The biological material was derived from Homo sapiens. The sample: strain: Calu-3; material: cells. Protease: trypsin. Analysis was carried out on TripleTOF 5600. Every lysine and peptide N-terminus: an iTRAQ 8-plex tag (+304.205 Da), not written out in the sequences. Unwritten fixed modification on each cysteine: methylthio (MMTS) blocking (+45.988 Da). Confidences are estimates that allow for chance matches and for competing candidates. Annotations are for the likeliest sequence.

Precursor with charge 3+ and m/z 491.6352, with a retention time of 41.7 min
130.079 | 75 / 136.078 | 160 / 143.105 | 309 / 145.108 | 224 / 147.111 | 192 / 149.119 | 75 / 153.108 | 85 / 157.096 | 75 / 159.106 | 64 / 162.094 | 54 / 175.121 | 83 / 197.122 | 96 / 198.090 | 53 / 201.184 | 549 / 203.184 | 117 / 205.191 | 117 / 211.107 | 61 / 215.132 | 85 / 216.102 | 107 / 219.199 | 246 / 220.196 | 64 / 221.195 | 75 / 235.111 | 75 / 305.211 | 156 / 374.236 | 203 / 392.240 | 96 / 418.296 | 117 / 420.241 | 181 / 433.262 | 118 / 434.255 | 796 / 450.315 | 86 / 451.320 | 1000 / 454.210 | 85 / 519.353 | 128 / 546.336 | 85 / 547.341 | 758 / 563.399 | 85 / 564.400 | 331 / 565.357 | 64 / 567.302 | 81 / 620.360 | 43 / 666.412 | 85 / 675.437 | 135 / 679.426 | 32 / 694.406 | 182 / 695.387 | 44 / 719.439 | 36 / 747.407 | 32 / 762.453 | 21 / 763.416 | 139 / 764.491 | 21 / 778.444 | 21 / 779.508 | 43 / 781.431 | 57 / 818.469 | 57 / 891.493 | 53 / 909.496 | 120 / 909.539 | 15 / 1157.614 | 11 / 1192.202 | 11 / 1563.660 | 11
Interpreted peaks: 451.320 y(1) +K; 564.400 y(2) +I; 779.508 y(4) +SQ; 434.255 b(1) +E; 547.341 b(2) +L; 694.406 b(3) +F; 781.431 b(4) +S; 909.496 b(5) +Q; 675.437 y(3)-NH3; 762.453 y(4)-NH3; 909.539 y(5)-NH3; 763.416 b(4)-H2O; 891.493 b(5)-H2O; 519.353 a(2); 666.412 a(3); 305.211 tag ion
Leading candidate: ELFSQIK, probability 98%
Mods: only the fixed ones
Calculated monoisotopic mass: 1471.8860 Da
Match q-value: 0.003
Species: Homo sapiens
Measured neutral mass: 1471.884 Da